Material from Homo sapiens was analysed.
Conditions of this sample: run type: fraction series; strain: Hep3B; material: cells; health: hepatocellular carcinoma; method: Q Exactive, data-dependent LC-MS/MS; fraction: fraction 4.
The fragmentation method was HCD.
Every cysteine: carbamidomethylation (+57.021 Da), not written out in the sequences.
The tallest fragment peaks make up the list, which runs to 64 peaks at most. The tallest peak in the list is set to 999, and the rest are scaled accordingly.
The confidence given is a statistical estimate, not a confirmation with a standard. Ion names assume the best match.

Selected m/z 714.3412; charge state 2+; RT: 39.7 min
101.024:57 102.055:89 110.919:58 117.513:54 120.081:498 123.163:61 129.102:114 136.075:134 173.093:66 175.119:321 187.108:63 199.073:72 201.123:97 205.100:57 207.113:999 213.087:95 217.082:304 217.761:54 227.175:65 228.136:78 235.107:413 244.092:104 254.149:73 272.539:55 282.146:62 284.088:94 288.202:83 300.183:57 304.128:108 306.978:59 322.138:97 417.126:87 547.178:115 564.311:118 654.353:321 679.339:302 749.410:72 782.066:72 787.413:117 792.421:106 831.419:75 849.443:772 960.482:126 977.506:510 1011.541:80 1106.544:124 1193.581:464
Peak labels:
175.119  y1
288.202  y2
564.311  y4
679.339  y5
792.421  y6
849.443  y7
977.506  y8
1106.544  y9
1193.581  y10
235.107  b2
322.138  b3
960.482  y8-NH3
304.128  b3-H2O
207.113  a2
199.073  int(SE-H2O)
217.082  int(SE)
102.055  imm(E)
120.081  imm(F)
Peptide: SFSEQGIN[Deamidated]EFLR (prob. 99%)
PTMs: deamidation on N8 | Molecular formula: C63H94N16O22 | Calculated mass: 1426.6729 Da | Precursor mass error: -3.5 ppm | Share of listed intensity explained: 69% | Backbone bonds with an ion: 9 of 11 | Protein's organism: Homo sapiens | Stretches of unproven order: S1-F2, E9-F10